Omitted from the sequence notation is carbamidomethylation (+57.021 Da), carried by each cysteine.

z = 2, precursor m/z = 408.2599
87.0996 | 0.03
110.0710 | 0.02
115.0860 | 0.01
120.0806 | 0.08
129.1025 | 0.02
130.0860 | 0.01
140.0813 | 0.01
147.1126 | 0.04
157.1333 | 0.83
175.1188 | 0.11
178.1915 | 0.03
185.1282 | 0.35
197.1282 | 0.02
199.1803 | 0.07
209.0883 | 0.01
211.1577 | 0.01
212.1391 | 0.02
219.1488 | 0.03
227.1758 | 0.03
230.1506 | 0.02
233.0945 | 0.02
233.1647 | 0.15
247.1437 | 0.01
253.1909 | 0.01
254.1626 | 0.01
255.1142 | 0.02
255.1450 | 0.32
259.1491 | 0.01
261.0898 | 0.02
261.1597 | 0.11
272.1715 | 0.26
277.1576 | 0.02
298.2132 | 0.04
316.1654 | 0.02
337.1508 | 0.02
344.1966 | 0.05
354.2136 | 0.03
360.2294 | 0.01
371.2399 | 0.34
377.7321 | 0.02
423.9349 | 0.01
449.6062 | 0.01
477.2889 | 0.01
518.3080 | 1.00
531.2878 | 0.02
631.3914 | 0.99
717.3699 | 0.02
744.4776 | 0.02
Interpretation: ALLFVPR
Estimated confidence: fairly high, 90%
Not ruled out: AILFVPR (very low, 5%)
Modified residues: none; Theoretical neutral mass: 814.5065 Da; Explained intensity: 92%; Bond coverage: 6 of 6; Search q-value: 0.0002; Order not fixed by the main ion series: none
Explained peaks (best match): y4 (518.3080) | y5 (631.3914) | a2 (157.1333) | b2 (185.1282) | y3 (371.2399) | y2-NH3 (255.1450) | y2 (272.1715) | internal LF-CO (233.1647) | y1 (175.1188) | internal LF (261.1597) | imm F (120.0806) | internal LL-CO (199.1803) | internal FVP (344.1966) | b3 (298.2132) | y3-NH3 (354.2136) | internal FV-CO (219.1488) | internal LL (227.1758) | y6 (744.4776) | internal VP (197.1282) | internal FV (247.1437) | y2-H2O (254.1626) | internal LFV (360.2294)

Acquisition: Biological source: Homo sapiens. Conditions of this sample: material: retinal pigment epithelium, organelle-enriched fraction; clinical group: no AMD (Minnesota Grading System stage 1). Protease: trypsin. The measurements were made on Orbitrap Fusion Lumos.